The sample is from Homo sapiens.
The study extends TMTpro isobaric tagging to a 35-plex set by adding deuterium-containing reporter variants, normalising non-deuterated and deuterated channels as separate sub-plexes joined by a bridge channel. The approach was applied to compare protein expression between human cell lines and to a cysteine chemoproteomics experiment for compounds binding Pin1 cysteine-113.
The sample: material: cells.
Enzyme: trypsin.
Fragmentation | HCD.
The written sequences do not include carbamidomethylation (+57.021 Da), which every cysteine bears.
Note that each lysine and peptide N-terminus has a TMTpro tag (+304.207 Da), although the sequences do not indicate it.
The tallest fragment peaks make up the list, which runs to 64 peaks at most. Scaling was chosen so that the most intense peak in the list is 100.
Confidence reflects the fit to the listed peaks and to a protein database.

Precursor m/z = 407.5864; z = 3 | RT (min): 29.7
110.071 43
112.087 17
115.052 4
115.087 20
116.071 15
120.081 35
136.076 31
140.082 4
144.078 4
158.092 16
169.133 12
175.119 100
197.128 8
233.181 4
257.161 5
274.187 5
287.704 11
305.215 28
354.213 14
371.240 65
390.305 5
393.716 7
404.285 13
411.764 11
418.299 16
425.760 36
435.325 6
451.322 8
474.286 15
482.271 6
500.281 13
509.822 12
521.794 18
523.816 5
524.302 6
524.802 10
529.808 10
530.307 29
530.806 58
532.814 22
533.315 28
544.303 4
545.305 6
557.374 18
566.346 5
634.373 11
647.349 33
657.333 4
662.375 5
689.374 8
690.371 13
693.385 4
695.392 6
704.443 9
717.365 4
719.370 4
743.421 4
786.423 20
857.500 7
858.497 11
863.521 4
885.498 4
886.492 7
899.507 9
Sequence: LRFEPVR, 99%
Modified residues: only the fixed ones | Elemental formula: C50[13C]7H94N14[15N]2O13 | Monoisotopic mass: 1219.7362 Da | Bond coverage: 6 of 6 | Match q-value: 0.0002 | Protein's organism: Homo sapiens | Order taken from the database: none
Assignments:
y1: 175.119
y3: 371.240
b4 2+: 425.760
imm(F): 120.081
y5: 647.349
whole tag: 305.215
y6-NH3: 786.423
b2-NH3: 557.374
imm(R-NH3): 112.087
y1-NH3: 158.092
b1: 418.299
b5 2+: 474.286
y3-NH3: 354.213
y4: 500.281
int PV-CO: 169.133
b2 2+: 287.704
b3-NH3: 704.443
int PV: 197.128
y6-NH3 2+: 393.716
y4-H2O: 482.271
y2-NH3: 257.161
y2: 274.187
b6 2+: 523.816
a1: 390.305